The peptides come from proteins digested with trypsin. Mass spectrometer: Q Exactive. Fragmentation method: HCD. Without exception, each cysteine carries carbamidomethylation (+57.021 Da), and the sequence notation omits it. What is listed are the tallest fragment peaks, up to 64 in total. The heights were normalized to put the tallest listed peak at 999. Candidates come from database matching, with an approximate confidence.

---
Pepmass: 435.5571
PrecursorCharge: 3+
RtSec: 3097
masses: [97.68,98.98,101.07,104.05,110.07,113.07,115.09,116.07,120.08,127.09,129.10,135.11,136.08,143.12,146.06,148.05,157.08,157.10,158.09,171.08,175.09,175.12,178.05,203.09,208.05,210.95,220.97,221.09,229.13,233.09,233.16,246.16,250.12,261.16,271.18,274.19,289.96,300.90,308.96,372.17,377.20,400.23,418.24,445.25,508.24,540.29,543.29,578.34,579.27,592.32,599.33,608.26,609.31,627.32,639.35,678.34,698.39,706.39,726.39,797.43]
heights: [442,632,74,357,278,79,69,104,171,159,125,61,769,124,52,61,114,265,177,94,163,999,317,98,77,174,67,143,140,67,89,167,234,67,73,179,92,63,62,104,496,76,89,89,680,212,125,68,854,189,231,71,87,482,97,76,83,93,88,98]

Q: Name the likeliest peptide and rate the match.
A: SPGRTGAVAMMAR
Assignment confidence: very strong

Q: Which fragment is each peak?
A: 104.05: imm(M), 157.10: a2, 158.09: y1-17, 175.09: int(AM-28), 175.12: y1, 203.09: int(AM), 229.13: y2-17, 246.16: y2, 377.20: y3, 508.24: y4, 540.29: int(PGRTGA), 579.27: y5, 599.33: a7, 609.31: y12^2+, 627.32: b7, 678.34: y6, 698.39: a8, 726.39: b8, 797.43: b9

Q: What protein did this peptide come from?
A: Uncharacterized protein (LtaPh_3437000, A0A640KTJ0, Leishmania tarentolae), residues 2 to 14.

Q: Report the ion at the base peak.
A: The peak at m/z 175.12 comes from y1, that is, the last residue (R), charge 1+.